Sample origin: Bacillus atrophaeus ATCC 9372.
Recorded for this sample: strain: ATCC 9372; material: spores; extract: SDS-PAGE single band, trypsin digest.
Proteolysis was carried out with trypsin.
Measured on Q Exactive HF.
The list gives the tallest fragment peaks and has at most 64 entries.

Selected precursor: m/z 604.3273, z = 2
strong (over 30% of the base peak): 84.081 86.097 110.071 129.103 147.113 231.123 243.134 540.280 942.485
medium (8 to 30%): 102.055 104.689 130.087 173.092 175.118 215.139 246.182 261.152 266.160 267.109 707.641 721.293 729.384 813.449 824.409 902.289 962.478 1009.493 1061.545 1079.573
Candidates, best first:
1. KHEFSGYLVK (prob. 99%)
Molecular formula: C57H86N14O15
Theoretical neutral mass: 1206.6397 Da
Error: +0.3 ppm
Matched intensity: 71%
Bonds covered: 5 of 9
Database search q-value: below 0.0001
Source protein: 1-pyrroline-5-carboxylate dehydrogenase (rocA, A0ABM5LUC8)
Location: 112-121
Taxon: Bacillus atrophaeus
Measured neutral mass: 1206.640 Da
Stretches of unproven order: F4-L8
Annotated peaks:
84.08,immonium K-17
86.10,immonium L/I
102.06,immonium E
110.07,immonium H
129.10,y1-18
130.09,y1-17
147.11,y1
246.18,y2
266.16,b2
267.11,int HE
540.28,y9^2
813.45,y7
942.49,y8
962.48,b8
1061.55,b9
1079.57,y9